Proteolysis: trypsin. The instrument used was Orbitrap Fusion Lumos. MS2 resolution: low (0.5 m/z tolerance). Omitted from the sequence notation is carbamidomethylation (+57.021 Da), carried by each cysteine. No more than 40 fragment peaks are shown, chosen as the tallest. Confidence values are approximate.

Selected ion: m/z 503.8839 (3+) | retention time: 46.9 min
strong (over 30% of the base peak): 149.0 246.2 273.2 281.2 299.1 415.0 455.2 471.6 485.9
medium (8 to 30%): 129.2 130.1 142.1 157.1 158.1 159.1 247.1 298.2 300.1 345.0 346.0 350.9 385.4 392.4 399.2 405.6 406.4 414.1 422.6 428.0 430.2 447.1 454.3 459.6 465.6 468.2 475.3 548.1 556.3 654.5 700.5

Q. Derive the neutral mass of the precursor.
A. The expression (m/z − 1.00728) × 3 evaluates to 1508.630 Da.

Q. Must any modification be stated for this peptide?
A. Yes. The peptide carries the following: phosphorylation on S6.

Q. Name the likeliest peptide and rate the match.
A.
1. NWNNNS(+79.97)PKNDAR (prob. 99%)

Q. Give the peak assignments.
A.
246.2  y(2)
273.2  a(2)
415.0  b(3)
471.6  prec-H3PO4^3+
159.1  imm(W)
385.4  y(7)-H3PO4^2+
350.9  y(6)^2+
475.3  y(4)
454.3  b(7)^2+
405.6  b(6)^2+ or b(7)-H3PO4^2+
700.5  y(6)
157.1  y(1)-H2O
556.3  y(10)-H3PO4^2+

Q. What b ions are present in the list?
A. b3 and b7.